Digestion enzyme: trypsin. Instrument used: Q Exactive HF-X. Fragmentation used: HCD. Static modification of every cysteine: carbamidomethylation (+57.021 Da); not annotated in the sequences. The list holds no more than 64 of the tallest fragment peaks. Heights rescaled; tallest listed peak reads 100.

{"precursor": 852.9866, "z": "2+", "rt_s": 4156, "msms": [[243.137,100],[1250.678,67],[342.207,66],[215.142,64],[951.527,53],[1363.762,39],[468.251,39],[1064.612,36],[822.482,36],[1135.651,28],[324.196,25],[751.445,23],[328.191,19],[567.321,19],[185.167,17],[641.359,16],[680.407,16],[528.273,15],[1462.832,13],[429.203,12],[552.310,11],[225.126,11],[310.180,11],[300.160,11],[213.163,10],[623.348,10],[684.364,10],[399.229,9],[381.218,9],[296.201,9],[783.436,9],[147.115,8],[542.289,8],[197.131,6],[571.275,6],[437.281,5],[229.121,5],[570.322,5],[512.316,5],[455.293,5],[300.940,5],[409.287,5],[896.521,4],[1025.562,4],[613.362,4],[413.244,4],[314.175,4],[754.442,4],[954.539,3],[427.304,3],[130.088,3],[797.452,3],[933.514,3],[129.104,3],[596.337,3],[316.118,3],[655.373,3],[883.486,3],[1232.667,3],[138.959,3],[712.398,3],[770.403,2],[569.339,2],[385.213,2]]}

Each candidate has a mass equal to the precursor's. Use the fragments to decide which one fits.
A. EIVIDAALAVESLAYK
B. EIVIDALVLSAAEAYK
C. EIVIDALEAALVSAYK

Option C.

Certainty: confident, 99%
Annotated peaks: 147.115: y1 | 310.180: y2 | 381.218: y3 | 468.251: y4 | 567.321: y5 | 680.407: y6 | 751.445: y7 | 822.482: y8 | 951.527: y9 | 1064.612: y10 | 1135.651: y11 | 1250.678: y12 | 1363.762: y13 | 1462.832: y14 | 243.137: b2 | 342.207: b3 | 455.293: b4 | 570.322: b5 | 641.359: b6 | 754.442: b7 | 883.486: b8 | 1025.562: b10 | 129.104: y1-H2O | 130.088: y1-NH3 | 933.514: y9-H2O | 1232.667: y12-H2O | 225.126: b2-H2O | 324.196: b3-H2O | 437.281: b4-H2O | 552.310: b5-H2O | 623.348: b6-H2O | 215.142: a2 | 613.362: a6 | 185.167: internal IV-CO | 213.163: internal IV | 229.121: internal ID | 300.160: internal IDA | 314.175: internal ALE | 328.191: internal VID | 385.213: internal ALEA | 399.229: internal VIDA | 413.244: internal IDAL | 429.203: internal DALE